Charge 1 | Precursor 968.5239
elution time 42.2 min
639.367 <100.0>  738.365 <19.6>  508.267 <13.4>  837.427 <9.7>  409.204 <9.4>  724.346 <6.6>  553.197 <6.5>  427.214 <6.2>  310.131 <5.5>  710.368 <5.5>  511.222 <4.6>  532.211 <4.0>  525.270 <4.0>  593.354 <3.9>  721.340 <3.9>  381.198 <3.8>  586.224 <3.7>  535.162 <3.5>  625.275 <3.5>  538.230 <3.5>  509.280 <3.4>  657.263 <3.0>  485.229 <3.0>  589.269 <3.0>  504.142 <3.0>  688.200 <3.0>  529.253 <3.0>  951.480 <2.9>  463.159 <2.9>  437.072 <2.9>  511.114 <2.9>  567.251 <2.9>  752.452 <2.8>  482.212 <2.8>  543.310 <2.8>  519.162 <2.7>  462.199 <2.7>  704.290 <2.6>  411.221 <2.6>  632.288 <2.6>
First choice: SEIPPDVVL
Certainty: very likely
Could also be: DLTPVDPVL [long shot]
Another sequence also explains some of the peaks.
Modifications: none; Elemental formula: C44H73N9O15; Calculated mass: 967.5226 Da; Intensity explained: 62%; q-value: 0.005; Protein match: Endoplasmic reticulum metallopeptidase 1 (ERMP1, Q7Z2K6); Residues: 615-623; Taxon: Homo sapiens; Neutral mass: 967.517 Da
Fragment ions for the leading candidate: 409.204 is b4-H2O, 411.221 is int(PDVV), 427.214 is b4, 508.267 is int(PPDVV), 639.367 is y6, 710.368 is a7, 738.365 is b7, 752.452 is y7, 837.427 is b8, 951.480 is precursor-NH3

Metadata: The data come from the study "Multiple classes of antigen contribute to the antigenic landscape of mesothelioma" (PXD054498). This sample is of Homo sapiens origin. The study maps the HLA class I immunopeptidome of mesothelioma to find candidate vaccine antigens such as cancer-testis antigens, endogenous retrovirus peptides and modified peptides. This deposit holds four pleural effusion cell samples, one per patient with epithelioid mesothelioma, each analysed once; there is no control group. Conditions of this sample: material: pleural effusion cells; clinical group: epithelioid malignant pleural mesothelioma; extract: HLA class I peptides (W6/32 immunoprecipitation). Was there a digestion step? No, the peptides were measured without protease treatment. Spectrometer: Bruker Daltonics timsTOF series.